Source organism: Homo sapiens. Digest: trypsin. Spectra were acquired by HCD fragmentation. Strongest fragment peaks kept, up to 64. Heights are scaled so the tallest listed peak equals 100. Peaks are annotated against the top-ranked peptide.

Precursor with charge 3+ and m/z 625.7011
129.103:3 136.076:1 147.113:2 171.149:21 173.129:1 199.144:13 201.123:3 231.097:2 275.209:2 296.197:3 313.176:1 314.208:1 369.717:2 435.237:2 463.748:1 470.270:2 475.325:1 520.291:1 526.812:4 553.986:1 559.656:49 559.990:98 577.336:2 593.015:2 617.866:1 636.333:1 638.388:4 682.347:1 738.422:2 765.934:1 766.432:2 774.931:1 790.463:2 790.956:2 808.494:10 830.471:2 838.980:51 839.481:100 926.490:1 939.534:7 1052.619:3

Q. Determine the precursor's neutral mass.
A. Evaluating 3 × (m/z − 1.00728) gives 1874.081 Da.

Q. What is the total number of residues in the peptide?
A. The peptide is 17 residues long.

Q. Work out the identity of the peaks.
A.
129.103	y1-H2O
136.076	immonium Y
147.113	y1
171.149	a2
199.144	b2
275.209	y2
296.197	b3
314.208	internal-VTI
470.270	y8(2+)
475.325	y4
526.812	y9(2+)
559.656	y15(3+)
559.990	y15(3+)+i
577.336	y10(2+)
617.866	y11-H2O(2+)
638.388	y5
808.494	y7
830.471	y15-NH3(2+)
838.980	y15(2+)
839.481	y15(2+)+i
939.534	y8
1052.619	y9

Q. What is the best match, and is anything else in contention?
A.
* VVPGNRVTIMGIYSIKK, probability 0.99